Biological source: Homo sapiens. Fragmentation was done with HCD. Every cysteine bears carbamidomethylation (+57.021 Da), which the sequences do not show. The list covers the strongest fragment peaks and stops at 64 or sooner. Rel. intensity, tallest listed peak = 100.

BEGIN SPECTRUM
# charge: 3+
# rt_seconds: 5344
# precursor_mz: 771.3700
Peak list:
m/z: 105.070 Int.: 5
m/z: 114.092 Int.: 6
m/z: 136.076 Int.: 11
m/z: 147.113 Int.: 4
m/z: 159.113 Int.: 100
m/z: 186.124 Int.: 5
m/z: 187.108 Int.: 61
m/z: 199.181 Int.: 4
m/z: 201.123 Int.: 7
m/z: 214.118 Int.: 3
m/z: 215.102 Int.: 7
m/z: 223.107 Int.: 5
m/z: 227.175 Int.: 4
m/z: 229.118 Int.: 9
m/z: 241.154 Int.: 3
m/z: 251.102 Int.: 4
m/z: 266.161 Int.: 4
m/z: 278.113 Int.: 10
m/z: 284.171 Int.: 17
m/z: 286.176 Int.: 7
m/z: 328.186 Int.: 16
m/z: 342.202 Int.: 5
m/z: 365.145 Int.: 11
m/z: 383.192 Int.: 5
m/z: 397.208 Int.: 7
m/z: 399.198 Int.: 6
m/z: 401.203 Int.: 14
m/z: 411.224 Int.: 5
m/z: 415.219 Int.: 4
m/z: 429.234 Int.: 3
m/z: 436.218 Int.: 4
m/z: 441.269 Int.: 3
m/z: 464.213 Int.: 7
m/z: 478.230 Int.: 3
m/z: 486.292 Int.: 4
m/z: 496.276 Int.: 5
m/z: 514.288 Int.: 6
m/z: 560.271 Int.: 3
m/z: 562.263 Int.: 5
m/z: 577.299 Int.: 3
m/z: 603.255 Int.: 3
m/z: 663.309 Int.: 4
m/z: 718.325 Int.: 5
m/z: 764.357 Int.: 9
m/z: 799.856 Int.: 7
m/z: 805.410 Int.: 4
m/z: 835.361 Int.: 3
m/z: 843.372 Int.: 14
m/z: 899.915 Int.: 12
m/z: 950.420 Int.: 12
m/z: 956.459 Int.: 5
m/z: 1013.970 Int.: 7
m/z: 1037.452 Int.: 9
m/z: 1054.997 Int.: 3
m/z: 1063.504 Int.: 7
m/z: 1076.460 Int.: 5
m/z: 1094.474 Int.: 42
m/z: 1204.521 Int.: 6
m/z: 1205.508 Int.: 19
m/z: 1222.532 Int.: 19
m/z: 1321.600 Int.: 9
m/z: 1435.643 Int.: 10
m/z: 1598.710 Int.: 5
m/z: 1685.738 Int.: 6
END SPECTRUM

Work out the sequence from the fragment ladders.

Taking the precursor at m/z 771.3700 with its charge of 3+, we get a neutral mass of 2311.088 Da.

y series, C-terminal end first, starting from the mass of water plus a proton (19.018):
y1 147.113: +128.095 = K
y2 284.171: +137.058 = H
y3 399.198: +115.027 = D
y4 562.263: +163.065 = Y
y5 663.309: +101.046 = T
y6 764.357: +101.048 = T
y? 950.420: +186.063 = perhaps W, or A + D, or E + G (order unknown)
y? 1037.452: +87.032 = S
y? 1094.474: +57.022 = G
y? 1222.532: +128.058 = Q
y? 1321.600: +99.068 = V
y? 1435.643: +114.043 = N
y? 1598.710: +163.067 = Y
y? 1685.738: +87.028 = S
Step from the last y ion to MH+: 626.36 = residues left unassigned

b ladder (N-terminus first), start = proton (1.007):
b2 187.108: +186.101 = perhaps S + V (order unknown)
b3 286.176: +99.068 = V
b4 401.203: +115.027 = D
b5 514.288: +113.085 = L/I

b 514.288 plus y 1685.738 differs from the neutral mass plus two protons by 113.08 = L/I

Putting the steps together: [gap 186.101]VDLLSYNVQGS[gap 186.063]TTYDHK. This is not a full sequence. Any L could be I.

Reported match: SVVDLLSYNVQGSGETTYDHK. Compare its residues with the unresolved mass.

186.101: SV, 186.100 by calculation
186.063: GE, 186.064 by calculation
Its calculated mass is 2311.097 Da, and the precursor gives 2311.088.

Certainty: high, 99%
Labelled peaks:
| m/z | ion |
|---|---|
| 136.076 | imm(Y) |
| 147.113 | y1 |
| 159.113 | a2 |
| 186.124 | NV-CO internal |
| 187.108 | b2 |
| 199.181 | LL-CO internal |
| 201.123 | LS internal |
| 214.118 | NV internal |
| 215.102 | VD internal |
| 223.107 | SY-CO internal |
| 227.175 | LL internal |
| 229.118 | DL internal |
| 251.102 | SY internal |
| 266.161 | y2-H2O |
| 278.113 | YN internal |
| 284.171 | y2 |
| 286.176 | b3 |
| 328.186 | VDL internal |
| 342.202 | DLL internal |
| 365.145 | SYN internal |
| 383.192 | b4-H2O |
| 399.198 | y3 |
| 401.203 | b4 |
| 429.234 | DLLS internal |
| 441.269 | VDLL internal |
| 464.213 | SYNV internal |
| 478.230 | LSYN internal |
| 486.292 | a5 |
| 496.276 | b5-H2O |
| 514.288 | b5 |
| 562.263 | y4 |
| 603.255 | y11-NH3++ |
| 663.309 | y5 |
| 718.325 | y13++ |
| 764.357 | y6 |
| 799.856 | y14++ |
| 843.372 | y15++ |
| 899.915 | y16++ |
| 950.420 | y8 |
| 956.459 | y17++ |
| 1013.970 | y18++ |
| 1037.452 | y9 |
| 1054.997 | y19-NH3++ |
| 1063.504 | y19++ |
| 1076.460 | y10-H2O |
| 1094.474 | y10 |
| 1204.521 | y11-H2O |
| 1205.508 | y11-NH3 |
| 1222.532 | y11 |
| 1321.600 | y12 |
| 1435.643 | y13 |
| 1598.710 | y14 |
| 1685.738 | y15 |